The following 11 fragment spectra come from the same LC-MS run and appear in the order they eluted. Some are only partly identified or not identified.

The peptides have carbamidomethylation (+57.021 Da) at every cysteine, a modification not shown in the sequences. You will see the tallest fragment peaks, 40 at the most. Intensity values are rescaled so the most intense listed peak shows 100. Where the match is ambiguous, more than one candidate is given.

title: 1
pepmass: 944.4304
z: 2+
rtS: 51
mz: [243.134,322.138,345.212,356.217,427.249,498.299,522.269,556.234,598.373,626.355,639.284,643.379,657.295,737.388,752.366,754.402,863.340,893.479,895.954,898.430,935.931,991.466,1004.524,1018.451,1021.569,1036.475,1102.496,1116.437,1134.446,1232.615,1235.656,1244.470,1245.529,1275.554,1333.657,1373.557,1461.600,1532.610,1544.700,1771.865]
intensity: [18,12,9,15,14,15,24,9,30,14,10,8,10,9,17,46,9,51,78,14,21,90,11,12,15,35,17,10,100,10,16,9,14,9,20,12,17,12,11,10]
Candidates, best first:
* LELAAQQPSSSSS(ph)PSYR	70%
* LELAAQQPSSSS(ph)SPSYR	10%
* LELAAQQPSSS(ph)SSPSYR	10%
These differ only in where the modification sits.
Labelled peaks, assuming the first:
b2 243.13
b3 356.22
b4 427.25
b5 498.30
y4 522.27
b6 626.36
b7-NH3 737.39
b7 754.40
y7 863.34
prec-NH3 2+ 935.93
y10-H3PO4 1036.48
y10-H2O 1116.44
y10 1134.45
y11-H2O 1244.47
y12-NH3 1373.56
y13 1461.60
y14 1532.61

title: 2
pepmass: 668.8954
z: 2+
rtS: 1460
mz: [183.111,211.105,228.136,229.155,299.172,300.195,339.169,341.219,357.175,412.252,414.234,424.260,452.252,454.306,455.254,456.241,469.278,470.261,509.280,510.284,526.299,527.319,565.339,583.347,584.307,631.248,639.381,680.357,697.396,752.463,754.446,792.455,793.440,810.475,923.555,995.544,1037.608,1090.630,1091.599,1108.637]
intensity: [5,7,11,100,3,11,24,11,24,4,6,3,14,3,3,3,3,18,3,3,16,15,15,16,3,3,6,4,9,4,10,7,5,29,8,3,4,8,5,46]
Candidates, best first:
* QITALSSYVVKK	60%
Labelled peaks:
b4 414.23
b5-NH3 510.28
b5 527.32
y7-H2O 792.46
y7-NH3 793.44
y7 810.48
y8 923.56

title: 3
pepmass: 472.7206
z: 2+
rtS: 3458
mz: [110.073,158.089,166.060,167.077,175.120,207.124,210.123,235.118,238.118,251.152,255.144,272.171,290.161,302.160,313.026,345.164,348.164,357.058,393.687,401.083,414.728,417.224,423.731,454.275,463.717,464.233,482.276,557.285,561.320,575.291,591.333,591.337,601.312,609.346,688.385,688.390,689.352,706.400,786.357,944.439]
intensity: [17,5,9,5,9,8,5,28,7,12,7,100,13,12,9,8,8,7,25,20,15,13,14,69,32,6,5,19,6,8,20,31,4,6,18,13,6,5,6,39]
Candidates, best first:
* GTPHLS(ph)PR	98%
Chemical formula: C37H62N13O14P
Labelled peaks:
immonium H 110.07
y1 175.12
internal PH-CO 207.12
internal PH 235.12
b3-H2O 238.12
internal HL 251.15
y2-NH3 255.14
y2 272.17
y5 2+ 345.16
y6 2+ 393.69
prec-H3PO4 2+ 423.73
y4-H3PO4 454.28
prec-H2O 2+ 463.72
b6-H3PO4 575.29
y5-H3PO4 591.34
y6-H3PO4 688.39
y6 786.36
prec 944.44

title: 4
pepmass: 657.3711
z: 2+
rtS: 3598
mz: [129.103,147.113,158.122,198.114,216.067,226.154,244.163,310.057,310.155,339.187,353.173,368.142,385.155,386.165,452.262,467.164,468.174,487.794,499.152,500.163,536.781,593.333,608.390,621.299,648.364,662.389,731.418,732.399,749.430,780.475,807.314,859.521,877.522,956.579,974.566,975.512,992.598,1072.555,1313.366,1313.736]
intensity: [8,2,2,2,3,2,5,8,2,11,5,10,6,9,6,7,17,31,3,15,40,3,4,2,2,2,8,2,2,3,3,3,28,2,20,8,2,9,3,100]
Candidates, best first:
* KIPPTRPIS(ph)PK	95%
Chemical formula: C57H101N16O17P
Labelled peaks:
y1-H2O 129.10
y1 147.11
y2-H2O 226.15
y2 244.16
internal PPTR 452.26
y9-H3PO4 2+ 487.79
y9 2+ 536.78
y10 2+ 593.33
prec-H3PO4 2+ 608.39
y5 621.30
prec-H2O 2+ 648.36
y7-H3PO4 780.48
y8-H3PO4 877.52
y9-H3PO4 974.57
y8 975.51
y9 1072.56
prec 1313.74

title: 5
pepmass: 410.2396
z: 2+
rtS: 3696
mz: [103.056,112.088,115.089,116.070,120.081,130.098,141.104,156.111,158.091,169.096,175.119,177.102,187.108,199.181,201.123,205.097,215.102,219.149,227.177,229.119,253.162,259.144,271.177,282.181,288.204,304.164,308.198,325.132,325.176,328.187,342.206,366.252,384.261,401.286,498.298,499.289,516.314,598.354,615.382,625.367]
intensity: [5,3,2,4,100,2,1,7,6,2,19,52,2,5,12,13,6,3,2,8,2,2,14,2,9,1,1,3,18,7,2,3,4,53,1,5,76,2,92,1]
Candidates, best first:
* GFVLEVR	40%
* GFVVLER	20%
More than one peptide fits the precursor and some of the fragments.
Labelled peaks, assuming the first:
immonium R-NH3 112.09
immonium F 120.08
y1-NH3 158.09
y1 175.12
a2 177.10
internal EV-CO 201.12
b2 205.10
internal EV 229.12
b3 304.16
y4-H2O 498.30
y4-NH3 499.29
y4 516.31
y5-NH3 598.35
y5 615.38

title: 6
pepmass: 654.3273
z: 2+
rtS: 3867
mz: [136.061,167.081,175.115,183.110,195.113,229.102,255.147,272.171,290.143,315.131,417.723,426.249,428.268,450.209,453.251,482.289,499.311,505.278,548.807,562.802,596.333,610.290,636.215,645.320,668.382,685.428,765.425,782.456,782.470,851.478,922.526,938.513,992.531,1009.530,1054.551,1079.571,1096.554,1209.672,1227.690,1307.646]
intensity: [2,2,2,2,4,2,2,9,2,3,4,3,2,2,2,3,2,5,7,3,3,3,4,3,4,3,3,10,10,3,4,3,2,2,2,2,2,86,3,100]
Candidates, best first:
* ISSAS(ph)PSVARPR	98%
Chemical formula: C51H91N18O20P
Labelled peaks:
y1 175.12
b2-H2O 183.11
y2-NH3 255.15
y2 272.17
y8-H3PO4 2+ 426.25
y3 428.27
y4-NH3 482.29
y4 499.31
y10-H3PO4 2+ 505.28
y11-H3PO4 2+ 548.81
prec-H2O 2+ 645.32
y6-NH3 668.38
y7-NH3 765.43
y7 782.47
y8-H3PO4 851.48
y9-H3PO4 922.53
b10-H3PO4 938.51
prec 1307.65

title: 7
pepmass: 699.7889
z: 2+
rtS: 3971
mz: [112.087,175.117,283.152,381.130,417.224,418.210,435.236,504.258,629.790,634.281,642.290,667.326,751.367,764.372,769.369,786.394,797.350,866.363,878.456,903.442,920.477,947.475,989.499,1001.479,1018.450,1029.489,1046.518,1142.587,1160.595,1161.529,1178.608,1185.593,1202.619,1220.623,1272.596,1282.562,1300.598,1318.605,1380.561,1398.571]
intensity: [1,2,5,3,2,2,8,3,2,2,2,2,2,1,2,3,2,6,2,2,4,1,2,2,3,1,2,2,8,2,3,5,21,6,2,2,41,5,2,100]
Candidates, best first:
* GRS(ph)PRYS(ph)PYR	98%
Chemical formula: C54H85N19O21P2
Labelled peaks:
immonium R-NH3 112.09
y1 175.12
b3-H3PO4 283.15
b3 381.13
y3-H2O 417.22
y3-NH3 418.21
y3 435.24
y4-H3PO4 504.26
b5 634.28
y5-H3PO4 667.33
b6 797.35
b7-H3PO4 866.36
y7-H3PO4 920.48
y7 1018.45
prec 1398.57

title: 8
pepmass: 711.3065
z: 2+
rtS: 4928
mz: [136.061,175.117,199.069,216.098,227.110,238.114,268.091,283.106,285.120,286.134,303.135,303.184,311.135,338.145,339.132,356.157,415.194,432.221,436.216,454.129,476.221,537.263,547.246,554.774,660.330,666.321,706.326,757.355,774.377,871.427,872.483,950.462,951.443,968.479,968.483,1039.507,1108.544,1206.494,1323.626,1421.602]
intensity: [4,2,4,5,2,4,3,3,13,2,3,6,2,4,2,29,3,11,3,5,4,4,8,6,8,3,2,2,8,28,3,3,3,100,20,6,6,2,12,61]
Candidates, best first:
* TNS(ph)APPNLDEQR	99%
Chemical formula: C54H89N18O25P
Labelled peaks:
y1 175.12
b2-NH3 199.07
b2 216.10
b3-H3PO4 285.12
y2 303.18
b4-H3PO4 356.16
y3-NH3 415.19
y3 432.22
y7 2+ 436.22
b4 454.13
y8-NH3 2+ 476.22
internal PPNLD 537.26
y4 547.25
y10-H3PO4 2+ 554.77
y5 660.33
y6-NH3 757.36
y6 774.38
y7 871.43
y8-H2O 950.46
y8-NH3 951.44
y8 968.48
y9 1039.51
y10-H3PO4 1108.54
y10 1206.49
prec 1421.60

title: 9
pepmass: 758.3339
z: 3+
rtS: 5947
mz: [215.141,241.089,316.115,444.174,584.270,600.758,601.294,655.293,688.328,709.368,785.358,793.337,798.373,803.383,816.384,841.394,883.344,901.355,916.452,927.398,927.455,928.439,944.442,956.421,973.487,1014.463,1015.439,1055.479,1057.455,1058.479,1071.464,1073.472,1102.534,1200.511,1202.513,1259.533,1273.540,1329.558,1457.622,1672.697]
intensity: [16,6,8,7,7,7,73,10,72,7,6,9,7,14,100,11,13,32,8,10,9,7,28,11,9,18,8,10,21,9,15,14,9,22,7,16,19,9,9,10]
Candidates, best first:
* RVYS(ph)NSNLGEEQGASPEEAR	65%
* RVYSNS(ph)NLGEEQGASPEEAR	20%
These differ only in where the modification sits.
Labelled peaks, assuming the first:
internal GEE 316.12
internal GEEQ 444.17
y5-NH3 584.27
b10 2+ 600.76
y5 601.29
y6 688.33
b14 2+ 793.34
y8-H2O 798.37
b7-H3PO4 803.38
y8 816.38
b7-H2O 883.34
b7 901.36
b8-H3PO4 916.45
y9 944.44
b9-H3PO4 973.49
y10-H2O 1055.48
b9 1071.46
y10 1073.47
b10-H3PO4 1102.53
b10 1200.51
y11 1202.51
y12 1259.53
b11 1329.56
b12 1457.62
b15 1672.70

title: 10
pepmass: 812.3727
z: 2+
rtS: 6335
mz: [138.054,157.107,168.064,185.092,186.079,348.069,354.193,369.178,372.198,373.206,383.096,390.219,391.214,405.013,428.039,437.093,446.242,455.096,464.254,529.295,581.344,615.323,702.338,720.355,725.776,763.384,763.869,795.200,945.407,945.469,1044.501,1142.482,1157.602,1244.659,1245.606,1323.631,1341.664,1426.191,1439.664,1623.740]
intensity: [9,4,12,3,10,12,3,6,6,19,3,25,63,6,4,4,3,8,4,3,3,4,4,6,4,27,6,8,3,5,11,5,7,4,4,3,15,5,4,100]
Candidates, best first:
* SPPSIVNESSGQVS(ph)R	50%
* SPPSIVNESS(ph)GQVSR	30%
* SPPSIVNES(ph)SGQVSR	10%
These differ only in where the modification sits.
Labelled peaks, assuming the first:
y1-H2O 157.11
b2 185.09
b4 369.18
b5-H2O 464.25
y6-H3PO4 615.32
prec-H3PO4 2+ 763.38
y10-H3PO4 1044.50
y10 1142.48
y11-H3PO4 1157.60
y13-H3PO4 1341.66
y13 1439.66
prec 1623.74

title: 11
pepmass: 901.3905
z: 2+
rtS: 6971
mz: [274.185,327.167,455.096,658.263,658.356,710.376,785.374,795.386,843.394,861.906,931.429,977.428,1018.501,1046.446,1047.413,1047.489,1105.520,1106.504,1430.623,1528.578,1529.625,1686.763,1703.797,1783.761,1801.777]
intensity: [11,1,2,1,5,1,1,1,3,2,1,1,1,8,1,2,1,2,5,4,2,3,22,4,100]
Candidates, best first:
* DAARDEFTAS(ph)PTADVR	90%
Chemical formula: C71H113N22O31P
Labelled peaks:
y2 274.19
y6 658.36
b9 977.43
b10-H3PO4 1046.45
b14-H3PO4 1430.62
b14 1528.58
y15 1686.76
prec 1801.78

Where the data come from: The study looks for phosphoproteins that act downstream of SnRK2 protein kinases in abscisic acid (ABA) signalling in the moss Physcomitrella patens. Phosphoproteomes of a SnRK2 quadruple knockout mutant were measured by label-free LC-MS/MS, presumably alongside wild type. Conditions of this sample: organism: Physcomitrella patens. Cleavage enzyme: trypsin. Acquired on TripleTOF 5600.